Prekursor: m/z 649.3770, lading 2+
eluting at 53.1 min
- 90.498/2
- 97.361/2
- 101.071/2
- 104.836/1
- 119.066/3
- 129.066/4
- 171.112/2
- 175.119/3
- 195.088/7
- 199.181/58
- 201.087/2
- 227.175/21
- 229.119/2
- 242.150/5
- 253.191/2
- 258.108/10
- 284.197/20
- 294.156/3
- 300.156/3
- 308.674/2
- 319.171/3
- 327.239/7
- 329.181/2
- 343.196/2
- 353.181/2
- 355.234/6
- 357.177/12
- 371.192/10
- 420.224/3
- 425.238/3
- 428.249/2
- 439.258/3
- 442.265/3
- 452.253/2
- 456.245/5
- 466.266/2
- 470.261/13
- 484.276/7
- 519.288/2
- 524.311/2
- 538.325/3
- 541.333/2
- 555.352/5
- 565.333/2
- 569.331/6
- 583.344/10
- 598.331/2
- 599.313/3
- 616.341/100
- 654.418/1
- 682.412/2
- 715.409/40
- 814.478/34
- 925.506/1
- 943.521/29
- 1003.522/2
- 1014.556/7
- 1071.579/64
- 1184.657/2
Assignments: 616.341 y6, 1071.579 y11, 199.181 a2, 715.409 y7, 814.478 y8, 943.521 y9, 227.175 b2, 284.197 b3, 357.177 int. GAEV, 371.192 int. LGAE, 258.108 int. GAE, 583.344 b6, 1014.556 y10, 327.239 a4, 484.276 b5, 355.234 b4, 555.352 a6, 242.150 int. LGA, 129.066 int. GA, 425.238 int. EVVP, 420.224 y4, 300.156 int. AEV, 599.313 y6-NH3, 175.119 y1, 319.171 y3, 682.412 b7, 466.266 b5-H2O, 308.674 y6 2+, 519.288 y5, 598.331 y6-H2O, 229.119 int. EV, 1184.657 y12, 201.087 int. AE, 171.112 int. LG, 101.071 int. GA-CO, 565.333 b6-H2O, 925.506 y9-H2O, 654.418 a7
Peptide candidates:
#1 LLGAEVVPVTSGR, 99%
PTMs: none; Chemical formula: C57H100N16O18; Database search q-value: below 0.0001; Measured neutral mass: 1296.739 Da; Residues whose order the peaks leave open: S11-G12

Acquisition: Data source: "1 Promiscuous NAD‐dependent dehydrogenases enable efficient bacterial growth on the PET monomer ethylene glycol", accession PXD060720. organism=Paracoccus denitrificans SD1. Sample details: material: cells. Proteins were proteolysed with trypsin. The spectra come from Orbitrap Exploris 480, and fragmentation was by HCD.